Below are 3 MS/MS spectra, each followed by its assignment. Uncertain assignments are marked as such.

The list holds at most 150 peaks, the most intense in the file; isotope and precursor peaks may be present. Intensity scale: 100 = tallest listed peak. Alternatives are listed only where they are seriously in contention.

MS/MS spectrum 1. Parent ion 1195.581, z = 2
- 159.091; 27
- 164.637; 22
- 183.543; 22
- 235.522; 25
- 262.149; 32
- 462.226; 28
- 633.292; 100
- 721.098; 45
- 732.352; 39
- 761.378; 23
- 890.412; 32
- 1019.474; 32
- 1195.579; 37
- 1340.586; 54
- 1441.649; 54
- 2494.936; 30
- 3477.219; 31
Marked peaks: 262.149 = y2, 732.352 = b6, 1195.579 = precursor++
Likeliest peptide: C[+71.0371]VVC[+71.0371]GKVC[+71.0371]DDSGVIRLHMSR, 0.60
Observed mass: 2389.147 Da

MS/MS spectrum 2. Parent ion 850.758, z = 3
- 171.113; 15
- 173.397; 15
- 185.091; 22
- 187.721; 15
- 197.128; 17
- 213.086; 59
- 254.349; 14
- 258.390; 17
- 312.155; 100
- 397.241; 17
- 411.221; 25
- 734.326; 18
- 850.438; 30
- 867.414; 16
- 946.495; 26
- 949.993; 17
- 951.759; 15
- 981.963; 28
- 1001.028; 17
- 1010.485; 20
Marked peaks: 1010.485 = y8, 197.128 = b2, 312.155 = b3, 411.221 = b4, 946.495 = y8-CH4SO
Likeliest peptide: VPDVLFYDNIQHVIVM[+15.9949]EDM[+15.9949]LK, 0.60
Observed mass: 2549.252 Da

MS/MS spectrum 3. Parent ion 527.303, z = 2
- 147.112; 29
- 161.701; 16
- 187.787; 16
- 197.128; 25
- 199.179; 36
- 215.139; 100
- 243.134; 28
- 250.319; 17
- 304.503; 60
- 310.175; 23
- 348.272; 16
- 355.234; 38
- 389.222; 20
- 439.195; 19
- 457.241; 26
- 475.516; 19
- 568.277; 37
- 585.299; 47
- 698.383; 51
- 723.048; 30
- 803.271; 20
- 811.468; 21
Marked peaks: 147.112 = y1, 310.175 = y2, 457.241 = y3, 585.299 = y4, 698.383 = y5, 811.468 = y6, 243.134 = b2, 568.277 = y4-NH3, 215.139 = a2, 355.234 = int. LIQ, 439.195 = int. QFY
Likeliest peptide: ELLIQFYK, 0.99
Theoretical neutral mass: 1052.5906 Da
Observed mass: 1052.591 Da

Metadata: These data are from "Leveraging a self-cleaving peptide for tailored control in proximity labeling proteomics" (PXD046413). Derived from Homo sapiens. Protease for the digest: trypsin. For these measurements the instrument was Q Exactive HF. Peaks come from MaxQuant's processed lists, in which most multiply charged fragments are given as 1+.